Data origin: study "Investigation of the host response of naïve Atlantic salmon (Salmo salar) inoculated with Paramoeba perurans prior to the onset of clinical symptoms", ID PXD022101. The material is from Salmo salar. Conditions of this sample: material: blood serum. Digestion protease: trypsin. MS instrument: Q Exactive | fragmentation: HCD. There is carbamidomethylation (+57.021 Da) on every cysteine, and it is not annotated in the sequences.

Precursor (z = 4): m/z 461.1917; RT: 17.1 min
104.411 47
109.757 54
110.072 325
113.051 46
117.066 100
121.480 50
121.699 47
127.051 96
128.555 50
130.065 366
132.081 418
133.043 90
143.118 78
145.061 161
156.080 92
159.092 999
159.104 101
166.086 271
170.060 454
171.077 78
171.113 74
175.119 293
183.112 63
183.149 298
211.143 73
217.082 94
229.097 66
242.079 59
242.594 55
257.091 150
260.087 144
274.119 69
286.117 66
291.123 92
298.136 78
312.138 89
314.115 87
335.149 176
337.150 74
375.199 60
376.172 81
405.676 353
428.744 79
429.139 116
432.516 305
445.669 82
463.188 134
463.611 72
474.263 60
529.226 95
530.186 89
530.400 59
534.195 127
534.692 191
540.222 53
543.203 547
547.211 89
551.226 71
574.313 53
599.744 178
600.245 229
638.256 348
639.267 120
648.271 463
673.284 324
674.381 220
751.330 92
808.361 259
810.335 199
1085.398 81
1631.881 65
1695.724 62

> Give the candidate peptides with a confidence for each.
WSGDTPICDHGSGHCR (secure, 99%)

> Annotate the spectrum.
110.072  Imm-H
117.066  internal-SG-CO
127.051  internal-SG-H2O
133.043  Imm-C(cam)
145.061  internal-SG
159.092  Imm-W
175.119  y1
183.149  internal-PI-CO
211.143  internal-PI
217.082  internal-DT
242.079  internal-SGD-H2O
260.087  internal-SGD
274.119  b2
335.149  y2
405.676  y7 2+
432.516  y11 3+
463.188  y8 2+
529.226  y4
534.195  y9-H2O 2+
534.692  y9-NH3 2+
543.203  y9 2+
547.211  b5
599.744  y10 2+
600.245  y10 2+ iso1
639.267  y11-H2O 2+
648.271  y11 2+
673.284  y6
810.335  y7
1085.398  y9

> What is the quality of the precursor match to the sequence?
The theoretical value, m/z 461.1915, yields a relative error of +0.4 ppm.

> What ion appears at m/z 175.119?
The signal at m/z 175.119 is annotated y1: the last residue (R), charge 1+.